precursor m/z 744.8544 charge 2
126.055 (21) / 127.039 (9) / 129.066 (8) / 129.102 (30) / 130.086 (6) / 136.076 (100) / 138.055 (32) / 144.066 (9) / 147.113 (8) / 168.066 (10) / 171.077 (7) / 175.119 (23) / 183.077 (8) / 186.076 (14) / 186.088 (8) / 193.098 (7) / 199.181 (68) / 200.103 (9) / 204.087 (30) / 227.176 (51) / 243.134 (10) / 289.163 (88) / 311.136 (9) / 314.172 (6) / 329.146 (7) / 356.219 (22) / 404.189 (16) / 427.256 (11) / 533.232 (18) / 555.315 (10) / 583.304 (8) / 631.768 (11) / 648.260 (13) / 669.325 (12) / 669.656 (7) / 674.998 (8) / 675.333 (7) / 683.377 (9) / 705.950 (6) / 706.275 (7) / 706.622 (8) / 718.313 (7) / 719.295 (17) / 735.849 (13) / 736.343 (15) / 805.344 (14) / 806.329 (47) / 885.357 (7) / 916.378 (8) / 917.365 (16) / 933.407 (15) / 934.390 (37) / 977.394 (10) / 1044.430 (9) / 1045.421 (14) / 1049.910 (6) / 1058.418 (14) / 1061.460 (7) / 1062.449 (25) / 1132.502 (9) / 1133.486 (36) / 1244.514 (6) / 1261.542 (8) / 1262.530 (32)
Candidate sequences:
* LLEAQQSADEN[Deamidated]NR 95%
Modifications: deamidation on N11; Formula: C59H97N19O26; Monoisotopic mass: 1487.6852 Da; Mass error: +6.1 ppm; Bonds covered: 11 of 12; Measured neutral mass: 1487.694 Da
Explained peaks: 175.119: y1, 199.181: a2, 200.103: internal-AQ, 227.176: b2, 243.134: internal-LE, 289.163: y2, 311.136: internal-EAQ-18, 314.172: internal-LEA, 329.146: internal-EAQ, 356.219: b3, 404.189: y3, 427.256: b4, 533.232: y4, 555.315: b5, 631.768: y11^2, 648.260: y5, 683.377: b6, 719.295: y6, 735.849: precursor-18^2, 736.343: precursor-17^2, 806.329: y7, 916.378: y8-18, 917.365: y8-17, 934.390: y8, 1044.430: y9-18, 1045.421: y9-17, 1062.449: y9, 1133.486: y10, 1244.514: y11-18, 1262.530: y11

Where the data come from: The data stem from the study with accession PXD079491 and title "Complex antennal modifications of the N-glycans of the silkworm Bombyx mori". Species of origin: Bombyx mori. Experimental condition: extract: HILIC glycopeptide enrichment, trypsin in-solution digest. Enzyme: trypsin. Instrument: Q Exactive HF, HCD.